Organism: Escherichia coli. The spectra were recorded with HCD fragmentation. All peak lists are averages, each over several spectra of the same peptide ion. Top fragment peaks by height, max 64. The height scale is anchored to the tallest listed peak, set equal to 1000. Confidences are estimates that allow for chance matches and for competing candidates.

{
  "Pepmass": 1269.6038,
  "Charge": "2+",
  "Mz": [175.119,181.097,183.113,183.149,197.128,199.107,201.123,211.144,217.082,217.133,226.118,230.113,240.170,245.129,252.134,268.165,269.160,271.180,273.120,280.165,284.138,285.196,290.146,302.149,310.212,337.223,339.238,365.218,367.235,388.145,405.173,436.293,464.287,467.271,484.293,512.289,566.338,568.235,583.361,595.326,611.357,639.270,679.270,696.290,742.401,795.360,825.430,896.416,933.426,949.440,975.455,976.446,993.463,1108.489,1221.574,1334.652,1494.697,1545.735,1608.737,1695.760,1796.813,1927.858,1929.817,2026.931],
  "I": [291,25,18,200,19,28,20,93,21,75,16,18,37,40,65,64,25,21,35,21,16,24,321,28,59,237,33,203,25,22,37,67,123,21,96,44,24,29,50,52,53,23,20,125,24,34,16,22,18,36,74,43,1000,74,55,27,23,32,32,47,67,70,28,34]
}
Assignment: FPGPIVMTSNC[Carbamidomethyl]IIDPTVGAYDDR, 99%
Molecular formula: C111H172N28O36S2 | Share of listed intensity explained: 86% | Cleavages seen: 20 of 22 | From protein: Hydroxylamine reductase (hcp, P75825) | Order not fixed by the main ion series: F1-P2, P4-I5
Assignments: 993.46 = y(9) | 290.15 = y(2) | 175.12 = y(1) | 365.22 = int PGPI | 183.15 = int PI-CO | 696.29 = y(6) | 464.29 = int PGPIV | 484.29 = a(5) | 211.14 = int PI | 217.13 = a(2) | 1108.49 = y(10) | 975.46 = y(9)-H2O | 1927.86 = y(17) | 1796.81 = y(16) | 252.13 = int PGP | 268.17 = int GPI | 310.21 = int PIV | 1221.57 = y(11) | 611.36 = b(6) | 595.33 = int PGPIVM | 583.36 = a(6) | 1695.76 = y(15) | 512.29 = b(5) | 976.45 = y(9)-NH3 | 245.13 = b(2) | 405.17 = y(3) | 273.12 = y(2)-NH3 | 795.36 = y(7) | 2026.93 = y(18) | 1608.74 = y(14) | 1545.74 = b(14) | 568.24 = y(4) | 199.11 = int PT | 302.15 = b(3) | 1334.65 = y(12) | 367.24 = int GPIV | 181.10 = int PT-H2O | 742.40 = b(7) | 1494.70 = y(13) | 639.27 = y(5) | 896.42 = y(8) | 388.15 = y(3)-NH3 | 201.12 = int TV | 679.27 = y(6)-NH3 | 183.11 = int TV-H2O | 284.14 = b(3)-H2O | 825.43 = b(8)-H2O